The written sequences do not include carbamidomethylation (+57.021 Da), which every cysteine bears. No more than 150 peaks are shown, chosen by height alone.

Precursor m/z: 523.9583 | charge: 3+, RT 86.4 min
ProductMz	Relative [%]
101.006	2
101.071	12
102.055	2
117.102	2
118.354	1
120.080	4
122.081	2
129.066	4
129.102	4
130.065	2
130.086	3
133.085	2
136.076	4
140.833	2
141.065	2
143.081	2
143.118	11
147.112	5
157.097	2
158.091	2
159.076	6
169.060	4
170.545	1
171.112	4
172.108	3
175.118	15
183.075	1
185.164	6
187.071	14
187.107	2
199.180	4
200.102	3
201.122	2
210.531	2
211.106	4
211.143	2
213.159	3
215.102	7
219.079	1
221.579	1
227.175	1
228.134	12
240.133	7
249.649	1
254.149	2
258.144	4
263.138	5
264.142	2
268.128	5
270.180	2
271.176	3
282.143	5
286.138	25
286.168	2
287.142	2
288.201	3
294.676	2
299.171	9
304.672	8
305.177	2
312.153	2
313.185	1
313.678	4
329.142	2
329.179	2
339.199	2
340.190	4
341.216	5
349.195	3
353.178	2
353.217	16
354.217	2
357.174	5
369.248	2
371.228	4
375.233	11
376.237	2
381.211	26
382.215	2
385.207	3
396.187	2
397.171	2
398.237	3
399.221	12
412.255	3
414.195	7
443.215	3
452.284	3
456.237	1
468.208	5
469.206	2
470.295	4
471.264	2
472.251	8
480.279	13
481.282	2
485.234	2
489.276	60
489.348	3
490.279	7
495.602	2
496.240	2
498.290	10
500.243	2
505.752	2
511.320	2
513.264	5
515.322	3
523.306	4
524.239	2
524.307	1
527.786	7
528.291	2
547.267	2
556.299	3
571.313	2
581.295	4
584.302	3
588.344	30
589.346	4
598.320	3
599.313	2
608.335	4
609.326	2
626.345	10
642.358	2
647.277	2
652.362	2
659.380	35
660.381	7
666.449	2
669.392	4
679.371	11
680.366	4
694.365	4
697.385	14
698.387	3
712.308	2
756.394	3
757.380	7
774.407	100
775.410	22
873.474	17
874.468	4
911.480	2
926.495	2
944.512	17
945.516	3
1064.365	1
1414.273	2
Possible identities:
1) EGVIVQAVDAVNSIR (confident)
PTMs: none; Molecular formula: C67H116N20O23; Monoisotopic mass: 1568.8522 Da; Precursor error: +0.5 ppm; Backbone bonds with an ion: 13 of 14; Precursor neutral mass: 1568.853 Da
Explained peaks: Imm-Q (101.071), a1 (102.055), int GV-CO (129.102), int AV-CO (143.118), int GV (157.097), y1-NH3 (158.091), a2 (159.076), b2-H2O (169.060), int AV (171.112), int QA-CO (172.108), y1 (175.118), int VI-CO (185.164), b2 (187.071), int VD-CO (187.107), int QA (200.102), int SI (201.122), int VI (213.159), int VD (215.102), int VQ (228.134), a3 (258.144), b3-H2O (268.128), int GVI (270.180), y2-NH3 (271.176), b3 (286.138), b3 M+1 (287.142), y2 (288.201), y5^2+ (294.676), int VQA (299.171), int IVQ (341.216), int AVDA (357.174), int GVIV (369.248), a4 (371.228), y3 (375.233), y3 M+1 (376.237), b4-H2O (381.211), b4-H2O M+1 (382.215), int VDAV (385.207), int VQAV (398.237), b4 (399.221), int IVQA (412.255), int QAVD (414.195), a5 (470.295), y4-H2O (471.264), y4-NH3 (472.251), b5-H2O (480.279), b5-H2O M+1 (481.282), y4 (489.276), y4 M+1 (490.279), b5 (498.290), y10-H2O^2+ (527.786), y10-H2O^2+ M+1 (528.291), y5-NH3 (571.313), y5 (588.344), y5 M+1 (589.346), b6-H2O (608.335), b6-NH3 (609.326), b6 (626.345), y6-NH3 (642.358), y6 (659.380), y6 M+1 (660.381), a7 (669.392), b7-H2O (679.371), b7 (697.385), b7 M+1 (698.387), y7-H2O (756.394), y7-NH3 (757.380), y7 (774.407), y7 M+1 (775.410), y8 (873.474), b9 (911.480), y9-H2O (926.495), y9 (944.512), y9 M+1 (945.516)

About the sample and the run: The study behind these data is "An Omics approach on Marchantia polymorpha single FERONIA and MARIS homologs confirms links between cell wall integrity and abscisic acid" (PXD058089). The sample material stems from Marchantia polymorpha. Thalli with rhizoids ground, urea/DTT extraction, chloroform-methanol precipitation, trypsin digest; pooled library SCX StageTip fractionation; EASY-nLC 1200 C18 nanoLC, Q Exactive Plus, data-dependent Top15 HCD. Conditions of this sample: run type: fraction series; material: thallus with rhizoids; pooled conditions: Tak-1, Tak-2, Mpfer-1, Mpmri-1; extract: strong cation exchange fractionation; fraction: SCX fraction 6. The protease here was trypsin. Tandem mass spectra were obtained on Q Exactive Plus by means of HCD fragmentation.